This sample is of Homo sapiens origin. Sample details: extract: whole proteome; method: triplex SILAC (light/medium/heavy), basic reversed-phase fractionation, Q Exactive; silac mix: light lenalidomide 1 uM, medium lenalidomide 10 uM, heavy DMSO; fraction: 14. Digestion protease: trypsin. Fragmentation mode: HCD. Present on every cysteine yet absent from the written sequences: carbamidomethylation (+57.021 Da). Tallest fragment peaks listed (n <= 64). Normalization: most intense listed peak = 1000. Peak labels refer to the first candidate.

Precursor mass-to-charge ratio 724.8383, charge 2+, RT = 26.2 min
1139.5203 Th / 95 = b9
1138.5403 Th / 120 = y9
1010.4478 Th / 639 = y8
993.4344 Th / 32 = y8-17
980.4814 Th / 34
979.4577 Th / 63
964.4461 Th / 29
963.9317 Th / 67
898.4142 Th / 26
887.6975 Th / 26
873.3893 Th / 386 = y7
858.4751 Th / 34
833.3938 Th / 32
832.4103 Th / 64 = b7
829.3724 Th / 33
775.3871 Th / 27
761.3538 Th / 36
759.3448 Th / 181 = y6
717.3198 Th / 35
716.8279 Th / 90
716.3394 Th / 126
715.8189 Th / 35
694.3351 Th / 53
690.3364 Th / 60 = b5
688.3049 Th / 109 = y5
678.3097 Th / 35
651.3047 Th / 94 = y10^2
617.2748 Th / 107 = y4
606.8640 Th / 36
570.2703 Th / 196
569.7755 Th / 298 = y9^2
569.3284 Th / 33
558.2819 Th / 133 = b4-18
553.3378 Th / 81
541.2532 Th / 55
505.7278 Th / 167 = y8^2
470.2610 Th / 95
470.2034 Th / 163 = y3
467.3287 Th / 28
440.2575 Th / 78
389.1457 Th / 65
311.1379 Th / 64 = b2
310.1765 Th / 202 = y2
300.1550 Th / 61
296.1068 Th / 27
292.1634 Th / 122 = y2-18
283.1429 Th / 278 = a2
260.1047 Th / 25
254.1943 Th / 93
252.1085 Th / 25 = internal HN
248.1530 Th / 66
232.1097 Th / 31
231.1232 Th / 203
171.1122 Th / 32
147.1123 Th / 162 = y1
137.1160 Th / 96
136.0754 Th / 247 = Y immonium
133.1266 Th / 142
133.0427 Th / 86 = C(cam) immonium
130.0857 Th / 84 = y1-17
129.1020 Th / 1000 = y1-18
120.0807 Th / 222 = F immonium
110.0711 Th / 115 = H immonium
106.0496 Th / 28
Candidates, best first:
1) FYKHNAAFCYK 0.99
Modifications: only the fixed ones | Chemical formula: C69H93N17O16S | Precursor error: -6.0 ppm | Explained intensity: 70% | Source protein: Sorbitol dehydrogenase (SORD, Q00796) | Residues: 132-142 | Species: Homo sapiens | Neutral mass: 1447.662 Da | Order not shown by the fragments: none